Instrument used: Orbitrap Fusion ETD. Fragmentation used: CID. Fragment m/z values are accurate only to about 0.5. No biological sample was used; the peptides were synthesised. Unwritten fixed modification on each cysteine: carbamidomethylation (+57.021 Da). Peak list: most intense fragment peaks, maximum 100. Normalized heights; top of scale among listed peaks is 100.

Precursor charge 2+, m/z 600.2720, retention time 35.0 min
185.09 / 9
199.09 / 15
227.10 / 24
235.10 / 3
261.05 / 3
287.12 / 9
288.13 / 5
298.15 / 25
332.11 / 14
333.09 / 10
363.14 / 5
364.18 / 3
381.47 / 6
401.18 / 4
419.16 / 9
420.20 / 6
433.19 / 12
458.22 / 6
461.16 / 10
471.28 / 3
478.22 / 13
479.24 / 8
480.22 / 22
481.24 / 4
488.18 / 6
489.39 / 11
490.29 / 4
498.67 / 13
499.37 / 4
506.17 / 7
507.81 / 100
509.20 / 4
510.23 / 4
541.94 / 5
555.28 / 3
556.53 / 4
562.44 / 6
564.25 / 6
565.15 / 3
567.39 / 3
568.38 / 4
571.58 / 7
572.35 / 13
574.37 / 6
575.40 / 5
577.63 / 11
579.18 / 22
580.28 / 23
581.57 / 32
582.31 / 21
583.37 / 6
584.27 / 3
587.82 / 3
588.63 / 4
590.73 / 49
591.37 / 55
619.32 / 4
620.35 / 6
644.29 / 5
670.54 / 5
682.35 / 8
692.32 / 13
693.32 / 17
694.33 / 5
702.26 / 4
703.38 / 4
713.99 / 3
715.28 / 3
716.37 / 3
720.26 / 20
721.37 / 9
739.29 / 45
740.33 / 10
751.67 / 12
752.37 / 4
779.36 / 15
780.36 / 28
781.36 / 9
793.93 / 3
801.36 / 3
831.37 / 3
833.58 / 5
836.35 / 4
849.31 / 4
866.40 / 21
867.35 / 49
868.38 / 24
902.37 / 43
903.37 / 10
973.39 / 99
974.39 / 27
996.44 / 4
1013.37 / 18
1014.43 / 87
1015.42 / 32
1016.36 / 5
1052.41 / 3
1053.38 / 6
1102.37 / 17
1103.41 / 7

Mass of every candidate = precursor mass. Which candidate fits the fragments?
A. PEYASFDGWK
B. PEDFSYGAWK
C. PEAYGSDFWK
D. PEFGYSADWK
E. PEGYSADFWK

Answer: C
Series b and y, matched ions: 8 for A, 9 for B, 13 for C, 7 for D and 9 for E.

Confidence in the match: very high
Fragment ions: a(2) 199.09 | b(2) 227.10 | b(3) 298.15 | a(4) 433.19 | b(4) 461.16 | y(3) 480.22 | y(3) iso1 481.24 | precursor-H2O++ 591.37 | y(5) 682.35 | b(7)-H2O 702.26 | b(7) 720.26 | b(7) iso1 721.37 | y(6) 739.29 | y(6) iso1 740.33 | b(8)-H2O 849.31 | b(8) 867.35 | b(8) iso1 868.38 | y(7) 902.37 | y(7) iso1 903.37 | y(8) 973.39 | y(8) iso1 974.39 | b(9) 1053.38 | y(9) 1102.37 | y(9) iso1 1103.41